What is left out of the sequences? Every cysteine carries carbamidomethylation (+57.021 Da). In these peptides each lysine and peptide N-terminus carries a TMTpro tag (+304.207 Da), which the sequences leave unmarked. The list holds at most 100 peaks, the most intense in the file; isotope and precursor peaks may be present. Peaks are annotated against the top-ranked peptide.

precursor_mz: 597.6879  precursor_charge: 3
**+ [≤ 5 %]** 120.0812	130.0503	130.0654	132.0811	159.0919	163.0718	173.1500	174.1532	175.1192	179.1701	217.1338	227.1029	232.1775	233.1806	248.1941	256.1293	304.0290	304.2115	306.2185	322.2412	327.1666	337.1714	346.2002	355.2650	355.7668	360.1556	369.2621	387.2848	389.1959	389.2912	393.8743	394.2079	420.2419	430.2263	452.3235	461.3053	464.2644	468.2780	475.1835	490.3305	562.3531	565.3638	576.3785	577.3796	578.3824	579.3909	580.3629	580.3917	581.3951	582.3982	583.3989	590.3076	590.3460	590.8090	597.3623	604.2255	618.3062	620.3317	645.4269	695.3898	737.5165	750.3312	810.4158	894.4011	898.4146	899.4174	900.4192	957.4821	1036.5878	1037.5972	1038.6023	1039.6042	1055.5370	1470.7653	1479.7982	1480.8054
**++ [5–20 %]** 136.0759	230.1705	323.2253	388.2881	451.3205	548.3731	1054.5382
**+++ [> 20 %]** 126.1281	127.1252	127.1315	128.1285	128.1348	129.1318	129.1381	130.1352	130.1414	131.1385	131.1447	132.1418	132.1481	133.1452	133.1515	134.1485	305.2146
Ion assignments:
y1 +K	451.3205
y2 +E	580.3629
y3 +D	695.3898
y4 +D	810.4158
y5 +F	957.4821
y6 +P	1054.5382
b1 +K	737.5165
b1++	369.2621
y2-H2O	562.3531
Imm-F	120.0812
cleaved tag	305.2146
reporter ion	126.1281
reporter ion	127.1252
reporter ion	127.1315
reporter ion	128.1285
reporter ion	128.1348
reporter ion	129.1318
reporter ion	129.1381
reporter ion	130.1352
reporter ion	130.1414
reporter ion	131.1385
reporter ion	131.1447
reporter ion	132.1418
reporter ion	132.1481
reporter ion	133.1452
reporter ion	133.1515
reporter ion	134.1485
cleaved tag iso1	306.2185
y1 iso1	452.3235
y6 iso1	1055.5370
Assignment: KPFDDEK (confident)
Formula: C63[13C]21H134N12[15N]6O23 | Intensity explained: 85% | Bonds covered: 6 of 6 | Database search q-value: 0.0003

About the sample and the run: Sample species: Rattus norvegicus. Proteolysis was carried out with trypsin. Fragment spectra were generated by HCD and measured on Q Exactive HF.